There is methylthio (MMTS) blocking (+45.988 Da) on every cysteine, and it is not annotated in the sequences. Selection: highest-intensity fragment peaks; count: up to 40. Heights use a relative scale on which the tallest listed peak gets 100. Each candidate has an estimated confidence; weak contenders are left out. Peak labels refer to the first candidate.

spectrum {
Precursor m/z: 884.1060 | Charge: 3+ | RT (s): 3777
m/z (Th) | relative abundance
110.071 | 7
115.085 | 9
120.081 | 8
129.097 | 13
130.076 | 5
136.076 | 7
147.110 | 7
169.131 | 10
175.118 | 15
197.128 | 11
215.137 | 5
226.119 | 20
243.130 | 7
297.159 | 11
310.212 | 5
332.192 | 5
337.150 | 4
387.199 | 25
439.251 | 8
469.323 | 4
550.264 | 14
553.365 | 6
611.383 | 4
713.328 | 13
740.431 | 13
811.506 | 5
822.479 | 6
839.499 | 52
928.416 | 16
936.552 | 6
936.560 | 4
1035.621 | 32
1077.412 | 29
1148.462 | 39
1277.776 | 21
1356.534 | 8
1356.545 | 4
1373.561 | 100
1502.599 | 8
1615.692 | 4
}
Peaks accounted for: 1373.561 (y11); 839.499 (b7); 1148.462 (y9); 1035.621 (b9); 1077.412 (y8); 387.199 (y3); 226.119 (PQ internal); 928.416 (y7); 175.118 (y1); 550.264 (y4); 740.431 (b6); 713.328 (y5); 197.128 (VP internal); 297.159 (PQA internal); 1356.534 (y11-17); 1502.599 (y12); 136.076 (imm Y); 936.552 (b8); 822.479 (b7-17); 310.212 (PVL internal); 811.506 (a7); 611.383 (b5); 1615.692 (y13)
Potential peptides:
  KLQQLEVPVLEPQACSQYYPDR (confidence 99%)
Mods: only the fixed ones; Molecular formula: C117H184N30O36S2; Mass error: +1.2 ppm; Intensity explained: 77%; Bonds covered: 14 of 21; Observed mass: 2649.296 Da; Order taken from the database: K1-L5, P12-Q13, S16-Q17, P20-D21

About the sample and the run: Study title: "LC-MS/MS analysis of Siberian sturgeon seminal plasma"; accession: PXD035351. Sample origin: Acipenser baerii. The digestion used trypsin. Data were collected on Orbitrap Exploris 480.